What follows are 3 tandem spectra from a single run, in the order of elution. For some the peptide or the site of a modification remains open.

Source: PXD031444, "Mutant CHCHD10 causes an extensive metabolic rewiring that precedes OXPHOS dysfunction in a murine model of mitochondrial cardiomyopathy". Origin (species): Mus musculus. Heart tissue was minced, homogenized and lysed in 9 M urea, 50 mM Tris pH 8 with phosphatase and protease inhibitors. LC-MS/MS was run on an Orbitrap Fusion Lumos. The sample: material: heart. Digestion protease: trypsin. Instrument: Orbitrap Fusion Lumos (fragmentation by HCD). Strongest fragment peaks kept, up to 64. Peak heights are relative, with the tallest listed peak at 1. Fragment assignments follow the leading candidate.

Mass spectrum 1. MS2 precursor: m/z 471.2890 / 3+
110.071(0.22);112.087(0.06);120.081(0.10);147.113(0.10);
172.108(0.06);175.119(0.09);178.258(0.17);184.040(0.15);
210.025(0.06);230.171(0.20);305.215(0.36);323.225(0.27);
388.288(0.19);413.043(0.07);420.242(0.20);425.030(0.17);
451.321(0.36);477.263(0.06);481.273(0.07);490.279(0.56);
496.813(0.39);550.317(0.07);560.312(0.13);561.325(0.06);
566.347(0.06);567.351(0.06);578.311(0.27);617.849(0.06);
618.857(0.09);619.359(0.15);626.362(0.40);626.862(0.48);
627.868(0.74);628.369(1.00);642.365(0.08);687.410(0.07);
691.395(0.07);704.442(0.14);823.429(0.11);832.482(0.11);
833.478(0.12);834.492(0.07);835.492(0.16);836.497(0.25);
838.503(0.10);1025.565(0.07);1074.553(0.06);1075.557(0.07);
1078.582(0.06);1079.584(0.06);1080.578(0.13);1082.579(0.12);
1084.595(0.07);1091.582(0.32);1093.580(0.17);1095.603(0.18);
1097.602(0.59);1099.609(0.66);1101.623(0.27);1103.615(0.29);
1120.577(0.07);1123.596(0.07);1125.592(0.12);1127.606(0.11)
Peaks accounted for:
R-NH3 immonium: 112.087
intact tag: 305.215
b1: 420.242
y1: 451.321
b2: 477.263
b6++: 481.273
y6++: 496.813
a3: 550.317
b3: 578.311
b4: 691.395
y3-NH3: 704.442
Possible sequences:
1) [+304.2071]-DGTINRK[+304.2071] (confidence 0.70)

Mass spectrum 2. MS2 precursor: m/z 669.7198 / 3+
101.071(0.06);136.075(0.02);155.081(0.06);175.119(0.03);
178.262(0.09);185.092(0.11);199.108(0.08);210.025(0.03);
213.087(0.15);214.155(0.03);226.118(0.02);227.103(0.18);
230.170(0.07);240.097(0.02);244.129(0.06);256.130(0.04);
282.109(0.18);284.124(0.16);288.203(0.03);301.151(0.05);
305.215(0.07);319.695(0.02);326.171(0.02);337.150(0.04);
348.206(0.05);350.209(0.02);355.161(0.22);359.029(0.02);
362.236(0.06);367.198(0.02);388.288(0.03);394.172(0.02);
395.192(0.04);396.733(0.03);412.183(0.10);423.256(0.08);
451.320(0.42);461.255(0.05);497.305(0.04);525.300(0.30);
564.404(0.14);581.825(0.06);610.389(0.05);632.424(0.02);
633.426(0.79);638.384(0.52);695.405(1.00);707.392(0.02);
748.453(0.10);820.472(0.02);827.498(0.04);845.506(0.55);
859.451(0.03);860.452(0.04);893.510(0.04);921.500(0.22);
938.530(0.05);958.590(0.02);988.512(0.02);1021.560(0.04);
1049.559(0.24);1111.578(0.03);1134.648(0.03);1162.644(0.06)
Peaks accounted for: no ion series assigned
Possible sequences: no peptide assigned

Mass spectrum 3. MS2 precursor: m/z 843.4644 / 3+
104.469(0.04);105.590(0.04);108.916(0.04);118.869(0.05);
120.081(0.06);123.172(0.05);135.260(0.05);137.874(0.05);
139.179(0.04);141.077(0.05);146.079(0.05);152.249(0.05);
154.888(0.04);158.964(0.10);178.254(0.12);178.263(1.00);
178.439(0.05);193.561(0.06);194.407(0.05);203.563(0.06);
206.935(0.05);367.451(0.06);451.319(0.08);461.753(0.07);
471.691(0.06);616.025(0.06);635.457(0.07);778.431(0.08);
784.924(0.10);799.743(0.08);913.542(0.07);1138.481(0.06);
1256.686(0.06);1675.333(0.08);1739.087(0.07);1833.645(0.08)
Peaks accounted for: no ion series assigned
Possible sequences: not identified